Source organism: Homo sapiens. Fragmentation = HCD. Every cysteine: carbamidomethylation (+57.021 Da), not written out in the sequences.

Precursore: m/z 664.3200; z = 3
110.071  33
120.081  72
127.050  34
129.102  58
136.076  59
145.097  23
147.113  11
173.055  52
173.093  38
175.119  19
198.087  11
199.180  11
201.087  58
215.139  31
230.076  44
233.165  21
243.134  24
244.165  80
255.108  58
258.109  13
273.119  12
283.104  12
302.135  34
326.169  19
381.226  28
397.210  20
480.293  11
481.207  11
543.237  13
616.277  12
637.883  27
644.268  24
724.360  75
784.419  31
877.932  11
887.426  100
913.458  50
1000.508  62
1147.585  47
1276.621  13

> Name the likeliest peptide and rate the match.
GDGAELTAEFLYDEVHPK, very strong

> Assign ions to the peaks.
147.113 y_1, 244.165 y_2, 381.226 y_3, 480.293 y_4, 724.360 y_6, 887.426 y_7, 1000.508 y_8, 1147.585 y_9, 1276.621 y_10, 173.055 b_2, 230.076 b_3, 543.237 b_6, 129.102 y_1-18, 283.104 b_4-18, 145.097 internal TA-28, 173.093 internal TA, 201.087 internal AE, 215.139 internal LT, 243.134 internal EL, 258.109 internal GAE, 302.135 internal TAE, 481.207 internal DEVH, 110.071 H immonium, 120.081 F immonium, 136.076 Y immonium